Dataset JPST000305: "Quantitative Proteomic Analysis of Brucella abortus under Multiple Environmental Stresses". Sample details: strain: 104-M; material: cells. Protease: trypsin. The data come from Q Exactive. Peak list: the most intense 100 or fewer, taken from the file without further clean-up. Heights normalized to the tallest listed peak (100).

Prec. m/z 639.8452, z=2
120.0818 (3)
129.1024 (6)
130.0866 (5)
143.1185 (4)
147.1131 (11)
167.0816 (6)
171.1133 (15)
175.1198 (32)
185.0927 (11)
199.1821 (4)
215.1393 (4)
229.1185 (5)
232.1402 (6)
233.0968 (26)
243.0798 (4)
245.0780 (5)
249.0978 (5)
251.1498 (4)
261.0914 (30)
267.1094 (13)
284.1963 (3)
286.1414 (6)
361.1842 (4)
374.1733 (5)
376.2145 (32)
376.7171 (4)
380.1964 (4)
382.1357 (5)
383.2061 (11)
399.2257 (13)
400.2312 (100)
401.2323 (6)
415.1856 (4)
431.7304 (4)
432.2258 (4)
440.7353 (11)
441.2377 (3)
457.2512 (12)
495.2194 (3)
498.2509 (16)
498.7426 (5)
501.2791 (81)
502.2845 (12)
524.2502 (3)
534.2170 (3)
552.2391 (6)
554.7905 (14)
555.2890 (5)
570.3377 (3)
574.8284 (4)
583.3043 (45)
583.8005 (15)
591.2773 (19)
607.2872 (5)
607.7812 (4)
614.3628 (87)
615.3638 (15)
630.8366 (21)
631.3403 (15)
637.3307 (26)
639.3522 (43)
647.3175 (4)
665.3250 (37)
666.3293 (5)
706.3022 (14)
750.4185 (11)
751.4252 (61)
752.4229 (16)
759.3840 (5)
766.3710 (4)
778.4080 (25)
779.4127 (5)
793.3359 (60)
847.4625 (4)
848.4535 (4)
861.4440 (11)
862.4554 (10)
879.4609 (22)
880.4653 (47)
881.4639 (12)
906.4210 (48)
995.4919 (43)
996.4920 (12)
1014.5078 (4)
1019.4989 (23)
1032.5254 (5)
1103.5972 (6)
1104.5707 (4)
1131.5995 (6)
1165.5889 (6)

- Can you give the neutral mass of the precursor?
  Take the m/z, subtract 1.00728, multiply what remains by 2, and you get 1277.676 Da.

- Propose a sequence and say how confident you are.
  LGLDEHLTPQR
Confidence in the match: high, 99%

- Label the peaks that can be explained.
  143.1185 a2, 171.1133 b2, 175.1198 y1, 215.1393 internal LT, 229.1185 internal LD, 245.0780 internal DE, 249.0978 internal EH-H2O, 251.1498 internal HL, 267.1094 internal EH, 284.1963 b3, 286.1414 internal GLD, 376.2145 y6++, 376.7171 y6++ M+1, 380.1964 internal EHL, 382.1357 internal DEH, 383.2061 y3-NH3, 399.2257 b4, 400.2312 y3, 401.2323 y3 M+1, 415.1856 internal GLDE, 431.7304 y7-H2O++, 432.2258 y7-NH3++, 440.7353 y7++, 441.2377 y7++ M+1, 495.2194 internal LDEH, 498.2509 y8++, 501.2791 y4, 502.2845 y4 M+1, 554.7905 y9++, 555.2890 y9++ M+1, 583.3043 y10++, 583.8005 y10++ M+1, 614.3628 y5, 615.3638 y5 M+1, 630.8366 precursor-H2O++, 631.3403 precursor-H2O++ M+1, 637.3307 a6, 647.3175 b6-H2O, 665.3250 b6, 666.3293 b6 M+1, 750.4185 a7, 751.4252 y6, 752.4229 y6 M+1, 778.4080 b7, 779.4127 b7 M+1, 861.4440 b8-H2O, 879.4609 b8, 880.4653 y7, 881.4639 y7 M+1, 995.4919 y8, 996.4920 y8 M+1, 1104.5707 b10, 1165.5889 y10

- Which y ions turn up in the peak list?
  y1, y3, y4, y5, y6, y7, y8, y9 and y10.